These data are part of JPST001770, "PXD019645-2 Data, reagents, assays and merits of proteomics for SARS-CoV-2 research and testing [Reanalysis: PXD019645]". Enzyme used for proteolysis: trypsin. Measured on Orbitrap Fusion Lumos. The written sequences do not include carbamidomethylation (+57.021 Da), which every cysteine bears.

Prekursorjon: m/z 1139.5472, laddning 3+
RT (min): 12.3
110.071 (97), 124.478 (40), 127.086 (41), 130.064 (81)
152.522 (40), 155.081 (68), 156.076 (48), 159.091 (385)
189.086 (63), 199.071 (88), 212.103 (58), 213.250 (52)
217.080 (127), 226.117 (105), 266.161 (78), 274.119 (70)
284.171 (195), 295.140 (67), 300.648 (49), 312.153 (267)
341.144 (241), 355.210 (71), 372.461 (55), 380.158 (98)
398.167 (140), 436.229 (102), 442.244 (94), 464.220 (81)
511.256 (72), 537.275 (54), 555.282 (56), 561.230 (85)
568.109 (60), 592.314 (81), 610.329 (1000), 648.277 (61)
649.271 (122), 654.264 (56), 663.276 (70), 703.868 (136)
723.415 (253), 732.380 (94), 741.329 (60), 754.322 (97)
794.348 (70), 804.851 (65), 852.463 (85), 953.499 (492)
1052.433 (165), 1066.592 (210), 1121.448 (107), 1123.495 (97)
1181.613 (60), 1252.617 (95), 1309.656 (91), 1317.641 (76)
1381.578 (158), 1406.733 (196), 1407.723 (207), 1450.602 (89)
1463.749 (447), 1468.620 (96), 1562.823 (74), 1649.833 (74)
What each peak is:
110.071	Imm-H
127.086	internal GP-CO
155.081	internal GP
159.091	Imm-W
189.086	a2
199.071	b2-H2O
212.103	internal GPG
217.080	b2
226.117	internal PQ
266.161	y2-H2O
274.119	internal SW
284.171	y2
312.153	b3-H2O
341.144	internal PGGE
355.210	y3
442.244	y4
537.275	b5-H2O
555.282	b5
592.314	y6-H2O
610.329	y6
703.868	y14++
723.415	y7
732.380	y15++
754.322	b7-NH3
852.463	y8
953.499	y9
1066.592	y10
1123.495	b10
1309.656	y13
1381.578	b12
1406.733	y14
1450.602	b13-H2O
1463.749	y15
1468.620	b13
1562.823	y16
1649.833	y17
First choice: DTLPQSESHQEESWLSVGPGGEITELPASAHK
Probability correct: 99%
Modified residues: none
Monoisotopic mass: 3415.6168 Da
Precursor mass error: +0.9 ppm
Backbone bonds with an ion: 18 of 31
Measured neutral mass: 3415.620 Da